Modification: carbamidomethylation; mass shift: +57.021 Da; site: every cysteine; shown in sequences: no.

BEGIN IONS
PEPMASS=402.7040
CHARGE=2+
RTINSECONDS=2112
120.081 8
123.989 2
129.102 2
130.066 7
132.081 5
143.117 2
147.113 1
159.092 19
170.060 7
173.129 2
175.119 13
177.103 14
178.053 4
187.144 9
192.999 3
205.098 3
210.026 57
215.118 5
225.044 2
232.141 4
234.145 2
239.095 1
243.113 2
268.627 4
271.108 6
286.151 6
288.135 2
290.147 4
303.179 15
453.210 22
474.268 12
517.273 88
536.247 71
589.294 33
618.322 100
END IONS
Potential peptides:
1. WTDVAGR (prob. 99%)
Chemical formula: C35H53N11O11 | Source protein: Nidogen-2 (NID2, Q14112) | Neutral mass: 803.393 Da | Specificity: one end was not made by the enzyme
Peak identities: immonium W at 159.092 | y1 at 175.119 | y2 at 232.141 | y3-17 at 286.151 | b2 at 288.135 | y3 at 303.179 | y5 at 517.273 | y6 at 618.322

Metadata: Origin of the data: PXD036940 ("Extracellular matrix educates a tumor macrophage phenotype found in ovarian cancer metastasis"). The sample under study is from Homo sapiens. Sample details: clinical group: ovarian cancer metastasis; extract: ECM enrichment, urea solubilization, trypsin digest. The protein sample was treated with trypsin for digestion. Instrument of acquisition: Q Exactive.